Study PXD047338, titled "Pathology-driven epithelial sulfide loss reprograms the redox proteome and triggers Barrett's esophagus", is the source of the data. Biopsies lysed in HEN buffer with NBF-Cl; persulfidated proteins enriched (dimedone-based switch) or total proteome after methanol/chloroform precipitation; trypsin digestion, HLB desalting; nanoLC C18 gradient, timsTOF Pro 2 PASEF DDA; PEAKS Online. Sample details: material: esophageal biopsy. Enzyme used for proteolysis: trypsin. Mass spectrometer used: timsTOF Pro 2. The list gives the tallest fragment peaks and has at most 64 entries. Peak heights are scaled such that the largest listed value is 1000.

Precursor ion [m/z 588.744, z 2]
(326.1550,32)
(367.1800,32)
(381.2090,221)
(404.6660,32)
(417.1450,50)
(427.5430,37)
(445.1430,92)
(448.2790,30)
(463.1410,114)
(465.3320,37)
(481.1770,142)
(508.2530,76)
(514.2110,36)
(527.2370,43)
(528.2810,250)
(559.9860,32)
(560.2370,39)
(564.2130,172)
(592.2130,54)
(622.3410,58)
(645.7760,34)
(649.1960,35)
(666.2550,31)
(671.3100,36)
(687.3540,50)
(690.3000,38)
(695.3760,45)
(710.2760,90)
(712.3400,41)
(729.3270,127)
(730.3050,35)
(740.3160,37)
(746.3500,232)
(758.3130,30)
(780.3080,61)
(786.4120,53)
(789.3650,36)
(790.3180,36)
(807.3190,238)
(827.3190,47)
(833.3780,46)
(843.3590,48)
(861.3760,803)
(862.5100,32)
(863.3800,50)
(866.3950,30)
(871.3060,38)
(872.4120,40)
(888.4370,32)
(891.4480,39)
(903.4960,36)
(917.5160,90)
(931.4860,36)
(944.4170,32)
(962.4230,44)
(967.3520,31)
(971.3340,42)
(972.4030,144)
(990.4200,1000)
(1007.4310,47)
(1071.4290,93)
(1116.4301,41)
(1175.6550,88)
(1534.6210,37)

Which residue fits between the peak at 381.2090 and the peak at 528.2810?
For a gap of 147.0720, the match is phenylalanine (F), with residue mass 147.0684.

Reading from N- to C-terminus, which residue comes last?
K, lysine.

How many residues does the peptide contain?
Residue count: 9.

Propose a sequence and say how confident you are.
DAEDW[+31.9898]FFSK [90%]

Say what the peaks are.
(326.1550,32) [?]
(367.1800,32) [?]
(381.2090,221) [y3]
(404.6660,32) [?]
(417.1450,50) [?]
(427.5430,37) [?]
(445.1430,92) [?]
(448.2790,30) [?]
(463.1410,114) [?]
(465.3320,37) [?]
(481.1770,142) [?]
(508.2530,76) [?]
(514.2110,36) [?]
(527.2370,43) [?]
(528.2810,250) [y4]
(559.9860,32) [?]
(560.2370,39) [?]
(564.2130,172) [?]
(592.2130,54) [?]
(622.3410,58) [?]
(645.7760,34) [?]
(649.1960,35) [?]
(666.2550,31) [?]
(671.3100,36) [?]
(687.3540,50) [?]
(690.3000,38) [?]
(695.3760,45) [?]
(710.2760,90) [?]
(712.3400,41) [?]
(729.3270,127) [y5-NH3]
(730.3050,35) [?]
(740.3160,37) [?]
(746.3500,232) [y5]
(758.3130,30) [?]
(780.3080,61) [?]
(786.4120,53) [?]
(789.3650,36) [?]
(790.3180,36) [?]
(807.3190,238) [?]
(827.3190,47) [?]
(833.3780,46) [?]
(843.3590,48) [y6-H2O]
(861.3760,803) [y6]
(862.5100,32) [?]
(863.3800,50) [?]
(866.3950,30) [?]
(871.3060,38) [?]
(872.4120,40) [?]
(888.4370,32) [?]
(891.4480,39) [?]
(903.4960,36) [?]
(917.5160,90) [?]
(931.4860,36) [?]
(944.4170,32) [?]
(962.4230,44) [?]
(967.3520,31) [?]
(971.3340,42) [?]
(972.4030,144) [y7-H2O]
(990.4200,1000) [y7]
(1007.4310,47) [?]
(1071.4290,93) [?]
(1116.4301,41) [?]
(1175.6550,88) [?]
(1534.6210,37) [?]

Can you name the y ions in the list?
y3, y4, y5, y6 and y7.

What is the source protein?
Keratin, type I cytoskeletal 17 (KRT17, Q04695), residues 270 to 278.

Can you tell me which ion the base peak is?
The ion observed at m/z 990.4200 is y7. It represents the last 7 residues (EDWFFSK), charge 1+.

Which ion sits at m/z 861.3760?
The ion at m/z 861.3760 is y6, corresponding to the last 6 residues (DWFFSK), charge 1+.